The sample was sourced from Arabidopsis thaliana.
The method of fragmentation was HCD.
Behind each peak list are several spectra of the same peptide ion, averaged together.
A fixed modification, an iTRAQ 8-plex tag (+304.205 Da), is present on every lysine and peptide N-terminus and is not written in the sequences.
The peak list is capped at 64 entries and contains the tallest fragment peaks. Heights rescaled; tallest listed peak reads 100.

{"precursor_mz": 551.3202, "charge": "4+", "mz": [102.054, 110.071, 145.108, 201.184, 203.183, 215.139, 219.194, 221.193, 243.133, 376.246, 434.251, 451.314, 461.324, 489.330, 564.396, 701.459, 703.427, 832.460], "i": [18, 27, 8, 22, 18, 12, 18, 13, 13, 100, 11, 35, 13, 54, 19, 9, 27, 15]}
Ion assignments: [(102.05, "imm(E)"), (110.07, "imm(H)"), (215.14, "int EL-CO"), (243.13, "int EL"), (376.25, "b1"), (451.31, "y1"), (489.33, "b2"), (564.40, "y2"), (701.46, "y3"), (703.43, "b4"), (832.46, "b5")]
Candidate sequences:
1. ALVDELEALENHLK (confident, 99%)
Mods: only the fixed ones
Formula: C84[13C]14H164N24[15N]2O30
Calculated monoisotopic mass: 2201.2517 Da
Backbone bonds with an ion: 7 of 13
Source protein: Glutathione S-transferase DHAR2 (DHAR2, Q9FRL8)
Protein's organism: Arabidopsis thaliana